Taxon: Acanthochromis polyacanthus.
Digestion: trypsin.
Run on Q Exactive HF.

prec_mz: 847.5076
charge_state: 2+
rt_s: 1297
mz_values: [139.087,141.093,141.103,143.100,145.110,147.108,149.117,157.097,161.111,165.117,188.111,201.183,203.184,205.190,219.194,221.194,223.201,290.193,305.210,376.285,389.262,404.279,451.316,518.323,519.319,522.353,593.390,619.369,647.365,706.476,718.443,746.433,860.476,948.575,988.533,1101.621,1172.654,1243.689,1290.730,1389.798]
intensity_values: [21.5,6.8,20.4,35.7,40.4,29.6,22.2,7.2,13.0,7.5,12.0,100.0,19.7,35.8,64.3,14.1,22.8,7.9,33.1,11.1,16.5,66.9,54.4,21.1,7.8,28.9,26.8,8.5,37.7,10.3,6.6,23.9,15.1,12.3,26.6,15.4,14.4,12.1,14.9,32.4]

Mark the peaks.
mz,ion
451.316,y1 +K(+304.21)
522.353,y2 +A
593.390,y3 +A
706.476,y4 +L
948.575,y6 +NQ
1290.730,y9 +NEV
404.279,b1 +(+304.21)-V
518.323,b2 +N
647.365,b3 +E
746.433,b4 +V
860.476,b5 +N
988.533,b6 +Q
1101.621,b7 +L
1172.654,b8 +A
1243.689,b9 +A
376.285,a1
619.369,a3
718.443,a4
305.210,tag ion

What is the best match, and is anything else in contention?
(+304.21)-VNEVNQLAAK(+304.21) - 0.99